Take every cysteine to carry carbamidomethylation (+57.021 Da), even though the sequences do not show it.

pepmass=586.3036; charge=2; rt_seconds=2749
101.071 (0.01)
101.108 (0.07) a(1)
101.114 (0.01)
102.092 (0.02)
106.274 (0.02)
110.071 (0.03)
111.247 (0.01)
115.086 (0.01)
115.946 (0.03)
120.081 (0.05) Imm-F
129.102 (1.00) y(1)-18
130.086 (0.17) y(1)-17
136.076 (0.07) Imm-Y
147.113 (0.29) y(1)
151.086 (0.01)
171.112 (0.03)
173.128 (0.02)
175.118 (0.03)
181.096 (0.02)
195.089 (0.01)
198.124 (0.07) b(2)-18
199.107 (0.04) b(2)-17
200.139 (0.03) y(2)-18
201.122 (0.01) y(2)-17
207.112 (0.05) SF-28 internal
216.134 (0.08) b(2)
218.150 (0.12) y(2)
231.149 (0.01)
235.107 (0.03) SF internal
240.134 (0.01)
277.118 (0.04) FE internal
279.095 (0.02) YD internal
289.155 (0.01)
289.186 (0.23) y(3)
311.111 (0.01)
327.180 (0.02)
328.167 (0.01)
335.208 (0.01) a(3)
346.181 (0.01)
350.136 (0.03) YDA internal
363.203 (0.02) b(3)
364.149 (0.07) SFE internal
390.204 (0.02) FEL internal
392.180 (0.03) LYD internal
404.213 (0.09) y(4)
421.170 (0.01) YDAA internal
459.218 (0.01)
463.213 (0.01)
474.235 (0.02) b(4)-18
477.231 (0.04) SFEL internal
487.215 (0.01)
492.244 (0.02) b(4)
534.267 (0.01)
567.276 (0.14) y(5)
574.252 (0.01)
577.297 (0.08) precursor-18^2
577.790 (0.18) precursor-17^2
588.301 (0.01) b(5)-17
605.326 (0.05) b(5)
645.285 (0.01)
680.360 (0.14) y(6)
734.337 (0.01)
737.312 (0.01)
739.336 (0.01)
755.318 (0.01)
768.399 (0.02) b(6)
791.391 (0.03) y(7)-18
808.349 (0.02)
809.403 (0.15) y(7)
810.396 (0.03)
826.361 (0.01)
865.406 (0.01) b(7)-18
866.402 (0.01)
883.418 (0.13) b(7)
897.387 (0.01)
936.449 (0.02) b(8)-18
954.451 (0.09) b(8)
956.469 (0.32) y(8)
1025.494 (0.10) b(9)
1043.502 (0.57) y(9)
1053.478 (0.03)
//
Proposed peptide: KSFELYDAAK (confident, 99%)
Modifications: none; Share of listed intensity explained: 89%; Bond coverage: 9 of 9; Neutral mass: 1170.593 Da; Order not fixed by the main ion series: none

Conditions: This one is from Marchantia polymorpha. Sample conditions: run type: fraction series; material: thallus with rhizoids; pooled conditions: Tak-1, Tak-2, Mpfer-1, Mpmri-1; extract: strong cation exchange fractionation; fraction: SCX fraction 8. The enzyme used for digestion was trypsin. Acquisition details: instrument Q Exactive Plus, fragmentation HCD.